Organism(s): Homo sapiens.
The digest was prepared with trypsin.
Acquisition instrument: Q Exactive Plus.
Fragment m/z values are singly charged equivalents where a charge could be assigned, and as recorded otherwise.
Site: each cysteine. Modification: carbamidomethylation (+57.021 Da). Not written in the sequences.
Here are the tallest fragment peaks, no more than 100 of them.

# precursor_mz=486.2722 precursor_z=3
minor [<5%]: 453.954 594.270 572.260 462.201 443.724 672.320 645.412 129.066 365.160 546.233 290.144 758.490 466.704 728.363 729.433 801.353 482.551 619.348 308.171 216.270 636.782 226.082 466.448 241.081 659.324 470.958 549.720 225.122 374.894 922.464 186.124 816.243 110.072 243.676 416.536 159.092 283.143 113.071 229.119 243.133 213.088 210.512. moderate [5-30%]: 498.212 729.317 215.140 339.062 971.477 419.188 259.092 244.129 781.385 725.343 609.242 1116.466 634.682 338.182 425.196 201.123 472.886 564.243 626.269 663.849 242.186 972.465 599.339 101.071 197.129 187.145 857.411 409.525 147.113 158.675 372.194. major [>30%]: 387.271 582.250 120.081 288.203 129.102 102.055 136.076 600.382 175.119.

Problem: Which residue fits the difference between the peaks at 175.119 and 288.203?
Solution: The gap equals 113.084 and corresponds to leucine or isoleucine (L/I), which has a residue mass of 113.084.

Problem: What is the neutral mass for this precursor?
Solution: In daltons, 1455.795, from (m/z − 1.00728) × 3.

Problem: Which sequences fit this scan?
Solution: LKDLEEENVVLR (confidence 99%)

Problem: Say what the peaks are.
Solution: 102.055 -> imm. E, 175.119 -> y1, 242.186 -> b2, 243.676 -> y4²⁺, 288.203 -> y2, 387.271 -> y3, 599.339 -> b5, 600.382 -> y5, 663.849 -> y11-NH3²⁺